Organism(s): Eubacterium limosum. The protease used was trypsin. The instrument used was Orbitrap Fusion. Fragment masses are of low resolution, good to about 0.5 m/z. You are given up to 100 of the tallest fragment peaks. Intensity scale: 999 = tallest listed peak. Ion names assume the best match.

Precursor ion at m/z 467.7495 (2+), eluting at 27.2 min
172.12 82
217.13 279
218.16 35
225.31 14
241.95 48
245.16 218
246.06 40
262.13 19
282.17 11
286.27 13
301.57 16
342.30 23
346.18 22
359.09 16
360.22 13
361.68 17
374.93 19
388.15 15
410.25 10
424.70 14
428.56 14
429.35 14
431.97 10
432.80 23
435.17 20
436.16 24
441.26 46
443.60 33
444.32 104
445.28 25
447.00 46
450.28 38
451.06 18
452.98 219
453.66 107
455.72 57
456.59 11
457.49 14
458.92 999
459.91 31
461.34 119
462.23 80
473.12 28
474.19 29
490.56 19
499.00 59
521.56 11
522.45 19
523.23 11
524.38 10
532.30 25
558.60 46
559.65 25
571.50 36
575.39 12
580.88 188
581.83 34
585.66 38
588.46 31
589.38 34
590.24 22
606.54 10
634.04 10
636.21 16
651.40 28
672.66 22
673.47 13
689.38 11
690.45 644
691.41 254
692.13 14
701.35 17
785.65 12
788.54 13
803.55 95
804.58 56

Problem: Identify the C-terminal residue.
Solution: It is lysine (K).

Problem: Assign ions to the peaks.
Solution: y5 (589.38); y6 (690.45); y7 (803.55); b2 (245.16); b3 (346.18); b4 (461.34); y5-18 (571.50); a2 (217.13); prec-18^2+ (458.92); y6 isotope (691.41); y7 isotope (804.58)

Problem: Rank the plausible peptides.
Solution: MLTDVLDK
Certainty: 0.99

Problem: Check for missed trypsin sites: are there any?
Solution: No, none.

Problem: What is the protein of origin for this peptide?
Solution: Butanol dehydrogenase (B2M23_02350, A0AAC9QRL0), residues 50 to 57; the same sequence is also encoded elsewhere (other genes: 2).

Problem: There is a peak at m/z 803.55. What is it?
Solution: m/z 803.55 is y7: the last 7 residues (LTDVLDK), charge 1+.

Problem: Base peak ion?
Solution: Ion: prec-18^2+. m/z: 458.92. Corresponds to the whole peptide after loss of water.